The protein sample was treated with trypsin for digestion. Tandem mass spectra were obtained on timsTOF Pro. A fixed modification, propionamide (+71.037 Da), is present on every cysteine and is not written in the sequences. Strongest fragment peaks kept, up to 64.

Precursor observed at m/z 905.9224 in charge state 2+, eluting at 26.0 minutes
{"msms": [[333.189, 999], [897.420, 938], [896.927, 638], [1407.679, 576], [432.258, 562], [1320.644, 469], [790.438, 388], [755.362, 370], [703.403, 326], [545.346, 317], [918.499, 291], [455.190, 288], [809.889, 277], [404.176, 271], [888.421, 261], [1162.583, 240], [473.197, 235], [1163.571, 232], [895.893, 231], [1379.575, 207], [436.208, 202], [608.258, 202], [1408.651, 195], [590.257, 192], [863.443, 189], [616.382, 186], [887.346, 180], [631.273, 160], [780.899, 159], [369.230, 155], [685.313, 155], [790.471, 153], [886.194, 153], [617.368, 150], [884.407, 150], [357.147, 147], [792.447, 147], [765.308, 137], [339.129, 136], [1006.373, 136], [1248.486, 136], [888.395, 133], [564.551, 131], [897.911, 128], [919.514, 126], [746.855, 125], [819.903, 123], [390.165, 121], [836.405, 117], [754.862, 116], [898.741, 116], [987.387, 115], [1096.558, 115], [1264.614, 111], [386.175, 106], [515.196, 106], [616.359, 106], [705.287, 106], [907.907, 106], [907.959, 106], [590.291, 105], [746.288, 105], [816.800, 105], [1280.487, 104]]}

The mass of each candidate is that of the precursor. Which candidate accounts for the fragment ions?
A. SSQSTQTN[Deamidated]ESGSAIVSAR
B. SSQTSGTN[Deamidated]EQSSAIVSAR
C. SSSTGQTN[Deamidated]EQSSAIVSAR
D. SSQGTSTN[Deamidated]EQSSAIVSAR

B fits best.

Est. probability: 0.98
Peak identities: 333.189 -> y3, 404.176 -> b4, 432.258 -> y4, 473.197 -> b5-18, 545.346 -> y5, 616.382 -> y6, 631.273 -> b7-18, 703.403 -> y7, 746.288 -> b8-18, 754.862 -> y15^2, 790.438 -> y8, 809.889 -> y16-18^2, 896.927 -> p-18^2, 897.420 -> p-17^2, 918.499 -> y9, 1162.583 -> y11, 1248.486 -> b13-18, 1320.644 -> y13, 1379.575 -> b14, 1407.679 -> y14